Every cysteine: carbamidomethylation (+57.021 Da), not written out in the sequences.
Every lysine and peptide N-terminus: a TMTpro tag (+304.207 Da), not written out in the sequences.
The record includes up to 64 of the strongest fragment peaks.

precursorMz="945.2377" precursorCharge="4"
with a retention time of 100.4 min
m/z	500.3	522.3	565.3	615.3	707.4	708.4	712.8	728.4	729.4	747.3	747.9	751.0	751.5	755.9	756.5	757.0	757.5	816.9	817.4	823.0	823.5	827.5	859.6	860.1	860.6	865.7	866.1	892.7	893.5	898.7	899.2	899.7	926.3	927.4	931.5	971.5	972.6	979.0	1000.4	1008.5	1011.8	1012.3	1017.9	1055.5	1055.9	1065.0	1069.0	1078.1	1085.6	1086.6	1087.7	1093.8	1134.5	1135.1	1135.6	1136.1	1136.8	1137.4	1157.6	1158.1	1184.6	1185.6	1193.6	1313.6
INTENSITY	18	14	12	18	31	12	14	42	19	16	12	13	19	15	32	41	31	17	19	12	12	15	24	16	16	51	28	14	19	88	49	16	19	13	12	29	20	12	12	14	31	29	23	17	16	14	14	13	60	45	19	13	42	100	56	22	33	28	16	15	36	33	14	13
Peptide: IEIHEQEAILHNFSSTNPTQVNGSVIDEPVR, probability 90%
Modifications: only the fixed ones | Elemental formula: C158[13C]7H262N44[15N]2O55 | Calculated mass: 3776.9294 Da | Bond coverage: 11 of 30 | Taxon: Homo sapiens | Neutral mass: 3776.922 Da | Order not fixed by the main ion series: I1-E5, Q6-N17, T19-Q20, G23-S24, P29-R31
Fragment assignments: y4 = 500.3, y5 = 615.3, y13^2 = 707.4, y6 = 728.4, y6 iso1 = 729.4, y14^2 = 755.9, b17^3 = 757.0, y7 = 827.5, b20^3 or y24^3 = 865.7, b21^3 = 898.7, b5 = 926.3, b5 iso1 = 927.4, y9 = 971.5, y9 iso1 = 972.6, y29^3 or b16^2 = 1078.1, y10 = 1085.6, y10 iso1 = 1086.6, b17^2 = 1135.1, b28^3 = 1136.8, y11 = 1184.6, y11 iso1 = 1185.6

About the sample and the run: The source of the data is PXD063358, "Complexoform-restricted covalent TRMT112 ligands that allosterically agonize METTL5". Derived from Homo sapiens. The sample: strain: Ramos; material: cells; extract: streptavidin enrichment of probe-labelled proteins (protein-directed ABPP); method: TMT multiplex, MS3, Orbitrap; multiplexed conditions: DMSO or competitors FWG-1A, FWG-1B, FWG-2A, FWG-2B (50 µM, 3 h) followed by alkyne probes FWG-3A, FWG-3B, FWG-4A, FWG-4B (10 µM, 1 h); fraction: 06. Digestion protease: trypsin. Precursor fragmentation: CID. Fragment m/z values are accurate only to about 0.5.